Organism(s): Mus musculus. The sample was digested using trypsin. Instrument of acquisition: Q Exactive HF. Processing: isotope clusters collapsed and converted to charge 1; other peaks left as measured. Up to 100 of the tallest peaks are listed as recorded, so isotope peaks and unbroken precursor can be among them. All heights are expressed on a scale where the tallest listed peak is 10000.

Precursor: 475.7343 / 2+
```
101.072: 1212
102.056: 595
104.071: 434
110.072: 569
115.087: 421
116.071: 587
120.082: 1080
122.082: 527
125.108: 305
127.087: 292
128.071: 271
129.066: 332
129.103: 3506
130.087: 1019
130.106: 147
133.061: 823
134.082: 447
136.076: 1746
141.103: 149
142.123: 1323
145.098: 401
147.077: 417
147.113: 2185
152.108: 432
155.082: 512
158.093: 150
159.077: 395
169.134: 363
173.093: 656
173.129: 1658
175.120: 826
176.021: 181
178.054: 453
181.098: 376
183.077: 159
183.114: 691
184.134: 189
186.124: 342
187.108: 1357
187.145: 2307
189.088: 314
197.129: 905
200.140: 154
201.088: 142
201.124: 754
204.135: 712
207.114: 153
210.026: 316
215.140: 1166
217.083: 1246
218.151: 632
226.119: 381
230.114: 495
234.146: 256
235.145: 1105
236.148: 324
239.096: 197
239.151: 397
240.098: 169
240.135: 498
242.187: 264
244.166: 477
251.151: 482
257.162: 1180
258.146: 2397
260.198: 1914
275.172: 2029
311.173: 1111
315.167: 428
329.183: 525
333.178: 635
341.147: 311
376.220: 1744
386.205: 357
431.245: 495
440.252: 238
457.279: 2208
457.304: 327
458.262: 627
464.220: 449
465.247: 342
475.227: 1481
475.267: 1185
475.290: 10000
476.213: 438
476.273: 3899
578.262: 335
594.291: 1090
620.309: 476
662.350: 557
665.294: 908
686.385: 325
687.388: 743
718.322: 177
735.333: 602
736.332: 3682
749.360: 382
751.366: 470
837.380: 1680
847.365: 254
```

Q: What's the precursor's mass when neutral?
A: 949.454 Da, found by subtracting 1.00728 from the m/z and multiplying the difference by 2.

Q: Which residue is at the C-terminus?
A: K = lysine.

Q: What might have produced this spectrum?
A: LTASNMEGK (prob. 0.99)

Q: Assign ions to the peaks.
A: 147.11 y1 +K, 204.14 y2 +G, 333.18 y3 +E, 464.22 y4 +M, 578.26 y5 +N, 665.29 y6 +S, 736.33 y7 +A, 837.38 y8 +T, 215.14 b2 +LT, 129.10 y1-H2O, 130.09 y1-NH3, 186.12 y2-H2O, 187.11 y2-NH3, 315.17 y3-H2O, 718.32 y7-H2O, 197.13 b2-H2O, 187.15 a2, 102.06 imm(E), 130.11 y1-H2O M+1

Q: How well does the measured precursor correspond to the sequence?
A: The calculated m/z is 475.7342, so the error is +0.2 ppm.

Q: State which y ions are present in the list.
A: y1, y2, y3, y4, y5, y6, y7 and y8.

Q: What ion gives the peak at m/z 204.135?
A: For m/z 204.135, the assignment is y2: the last 2 residues (GK), charge 1+.

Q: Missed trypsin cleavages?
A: No missed sites.